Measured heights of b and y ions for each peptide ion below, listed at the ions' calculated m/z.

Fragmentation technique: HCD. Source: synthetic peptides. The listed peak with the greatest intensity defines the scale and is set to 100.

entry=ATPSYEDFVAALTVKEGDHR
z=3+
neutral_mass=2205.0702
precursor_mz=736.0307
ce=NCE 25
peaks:
pk 173.092 33 [b_2]
pk 175.119 7 [y_1]
pk 312.178 76 [y_2]
pk 357.177 3 [b_4]
pk 471.244 3 [y_8++]
pk 484.226 4 [y_4]
pk 598.823 4 [y_11++]
pk 613.269 7 [y_5]
pk 648.357 6 [y_12++]
pk 721.891 12 [y_13++]
pk 741.364 8 [y_6]
pk 779.405 18 [y_14++]
pk 840.432 13 [y_7]
pk 843.926 18 [y_15++]
pk 925.458 41 [y_16++]
pk 941.480 7 [y_8]
pk 968.974 41 [y_17++]
pk 1017.500 100 [y_18++]
pk 1054.564 4 [y_9]
END

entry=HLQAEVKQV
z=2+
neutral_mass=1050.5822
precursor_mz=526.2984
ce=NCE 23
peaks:
pk 246.145 43 [y_2]
pk 251.150 51 [b_2]
pk 374.240 19 [y_3]
pk 379.209 9 [b_3]
pk 403.730 4 [b_7++]
pk 450.246 9 [b_4]
pk 457.769 3 [y_8++]
pk 467.759 69 [b_8++]
pk 473.308 11 [y_4]
pk 579.289 27 [b_5]
pk 602.351 2 [y_5]
pk 673.388 11 [y_6]
pk 678.357 57 [b_6]
pk 801.446 39 [y_7]
pk 806.452 100 [b_7]
pk 914.531 14 [y_8]
END

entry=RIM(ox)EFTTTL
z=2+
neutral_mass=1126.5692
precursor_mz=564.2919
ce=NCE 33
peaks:
pk 132.102 48 [y_1]
pk 233.150 98 [y_2]
pk 270.192 4 [b_2]
pk 273.639 7 [b_4++]
pk 334.197 7 [y_3]
pk 347.173 7 [b_5++]
pk 397.697 23 [b_6++]
pk 417.228 16 [b_3]
pk 546.270 100 [b_4]
pk 693.339 63 [b_5]
pk 794.387 74 [b_6]
pk 895.434 69 [b_7]
pk 996.482 33 [b_8]
END

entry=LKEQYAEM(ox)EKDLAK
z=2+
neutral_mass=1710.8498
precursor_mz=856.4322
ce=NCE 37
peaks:
pk 147.113 48 [y_1]
pk 218.150 68 [y_2]
pk 242.186 100 [b_2]
pk 331.234 54 [y_3]
pk 371.229 79 [b_3]
pk 446.261 43 [y_4]
pk 574.356 48 [y_5]
pk 703.398 31 [y_6]
pk 979.477 24 [y_8]
pk 1050.514 32 [y_9]
pk 1213.577 21 [y_10]
END

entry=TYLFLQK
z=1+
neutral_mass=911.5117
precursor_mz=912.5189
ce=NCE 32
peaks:
pk 265.118 44 [b_2]
pk 275.171 57 [y_2]
pk 378.202 100 [b_3]
pk 388.255 76 [y_3]
pk 525.271 59 [b_4]
pk 535.324 79 [y_4]
pk 638.355 34 [b_5]
pk 648.408 51 [y_5]
END

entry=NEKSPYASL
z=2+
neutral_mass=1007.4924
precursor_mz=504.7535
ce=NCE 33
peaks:
pk 132.102 65 [y_1]
pk 219.134 100 [y_2]
pk 244.093 13 [b_2]
pk 278.640 5 [b_5++]
pk 290.171 2 [y_3]
pk 372.188 8 [b_3]
pk 395.690 4 [b_7++]
pk 459.220 23 [b_4]
pk 550.287 9 [y_5]
pk 556.273 10 [b_5]
pk 637.319 3 [y_6]
pk 719.336 19 [b_6]
pk 765.414 17 [y_7]
pk 790.373 26 [b_7]
pk 877.405 9 [b_8]
pk 894.457 3 [y_8]
END

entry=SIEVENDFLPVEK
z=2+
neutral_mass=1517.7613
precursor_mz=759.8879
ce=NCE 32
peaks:
pk 147.113 7 [y_1]
pk 201.123 76 [b_2]
pk 276.155 19 [y_2]
pk 330.166 42 [b_3]
pk 375.224 4 [y_3]
pk 424.232 3 [y_7++]
pk 429.234 6 [b_4]
pk 472.277 100 [y_4]
pk 558.277 1 [b_5]
pk 585.361 9 [y_5]
pk 732.429 5 [y_6]
pk 847.456 3 [y_7]
pk 961.499 3 [y_8]
pk 1090.542 3 [y_9]
pk 1189.610 1 [y_10]
END

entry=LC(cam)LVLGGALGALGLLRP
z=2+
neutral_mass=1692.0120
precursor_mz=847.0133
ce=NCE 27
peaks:
pk 272.172 7 [y_2]
pk 274.122 28 [b_2]
pk 385.256 4 [y_3]
pk 387.206 34 [b_3]
pk 486.274 22 [b_4]
pk 498.340 3 [y_4]
pk 555.361 10 [y_5]
pk 599.359 8 [b_5]
pk 656.380 3 [b_6]
pk 668.445 6 [y_6]
pk 739.482 6 [y_7]
pk 784.439 4 [b_8]
pk 789.482 5 [b_16++]
pk 790.471 3 [y_16++]
pk 796.504 28 [y_8]
pk 897.523 4 [b_9]
pk 909.588 15 [y_9]
pk 980.625 10 [y_10]
pk 1037.647 20 [y_11]
pk 1094.668 100 [y_12]
pk 1207.752 75 [y_13]
pk 1306.821 27 [y_14]
pk 1419.905 10 [y_15]
END

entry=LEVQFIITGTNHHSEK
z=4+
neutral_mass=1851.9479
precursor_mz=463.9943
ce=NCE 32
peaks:
pk 147.113 14 [y_1]
pk 243.134 38 [b_2]
pk 250.627 1 [y_4++]
pk 251.121 1 [y_6+++]
pk 276.155 2 [y_2]
pk 303.811 1 [y_8+++]
pk 319.156 1 [y_5++]
pk 337.493 2 [y_9+++]
pk 342.202 14 [b_3]
pk 363.187 15 [y_3]
pk 376.178 4 [y_6++]
pk 426.702 9 [y_7++]
pk 455.212 43 [y_8++]
pk 470.261 22 [b_4]
pk 500.246 20 [y_4]
pk 505.736 100 [y_9++]
pk 562.278 46 [y_10++]
pk 617.329 28 [b_5]
pk 618.820 3 [y_11++]
pk 637.305 7 [y_5]
pk 692.354 2 [y_12++]
pk 730.413 5 [b_6]
pk 751.348 5 [y_6]
pk 756.384 1 [y_13++]
pk 843.497 1 [b_7]
pk 852.396 3 [y_7]
pk 909.417 13 [y_8]
pk 1010.465 10 [y_9]
pk 1123.549 1 [y_10]
END

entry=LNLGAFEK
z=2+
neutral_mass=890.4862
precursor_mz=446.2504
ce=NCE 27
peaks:
pk 147.113 11 [y_1]
pk 228.134 100 [b_2]
pk 276.155 12 [y_2]
pk 332.687 3 [y_6++]
pk 341.218 5 [b_3]
pk 389.708 1 [y_7++]
pk 398.240 1 [b_4]
pk 423.224 20 [y_3]
pk 469.277 1 [b_5]
pk 494.261 19 [y_4]
pk 551.282 79 [y_5]
pk 664.366 83 [y_6]
pk 778.409 46 [y_7]
END

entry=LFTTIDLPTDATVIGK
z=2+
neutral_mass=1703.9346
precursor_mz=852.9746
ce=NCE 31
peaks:
pk 147.113 7 [y_1]
pk 204.134 16 [y_2]
pk 261.160 36 [b_2]
pk 317.218 12 [y_3]
pk 362.207 13 [b_3]
pk 416.287 8 [y_4]
pk 451.253 2 [y_9++]
pk 463.255 7 [b_4]
pk 517.334 6 [y_5]
pk 588.372 9 [y_6]
pk 691.366 7 [b_6]
pk 703.398 2 [y_7]
pk 804.446 5 [y_8]
pk 804.450 5 [b_7]
pk 901.499 100 [y_9]
pk 901.503 100 [b_8]
pk 1014.583 24 [y_10]
pk 1129.610 55 [y_11]
pk 1242.694 17 [y_12]
pk 1343.742 14 [y_13]
pk 1444.789 12 [y_14]
END